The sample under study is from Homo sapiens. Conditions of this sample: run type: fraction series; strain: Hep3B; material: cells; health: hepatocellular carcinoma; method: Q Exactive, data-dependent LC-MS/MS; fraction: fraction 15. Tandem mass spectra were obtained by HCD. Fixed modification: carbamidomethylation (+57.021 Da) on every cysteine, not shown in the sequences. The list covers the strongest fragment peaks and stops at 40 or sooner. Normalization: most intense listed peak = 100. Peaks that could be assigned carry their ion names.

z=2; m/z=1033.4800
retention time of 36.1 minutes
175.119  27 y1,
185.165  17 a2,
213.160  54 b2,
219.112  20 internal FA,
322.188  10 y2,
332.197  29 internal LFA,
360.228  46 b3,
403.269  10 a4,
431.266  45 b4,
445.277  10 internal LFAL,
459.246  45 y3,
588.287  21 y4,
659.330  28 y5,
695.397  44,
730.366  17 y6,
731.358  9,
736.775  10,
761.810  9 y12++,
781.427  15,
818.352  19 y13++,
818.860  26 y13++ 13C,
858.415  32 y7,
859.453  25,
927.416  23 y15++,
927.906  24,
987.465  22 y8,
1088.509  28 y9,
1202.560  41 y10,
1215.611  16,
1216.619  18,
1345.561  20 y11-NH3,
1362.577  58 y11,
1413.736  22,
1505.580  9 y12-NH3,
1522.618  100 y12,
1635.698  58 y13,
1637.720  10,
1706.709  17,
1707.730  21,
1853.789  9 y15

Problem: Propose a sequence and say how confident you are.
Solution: VLFALCCNTEQAAEHFR - 99%

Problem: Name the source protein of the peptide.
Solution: Pogo transposable element with ZNF domain (POGZ, Q7Z3K3), residues 981 to 997.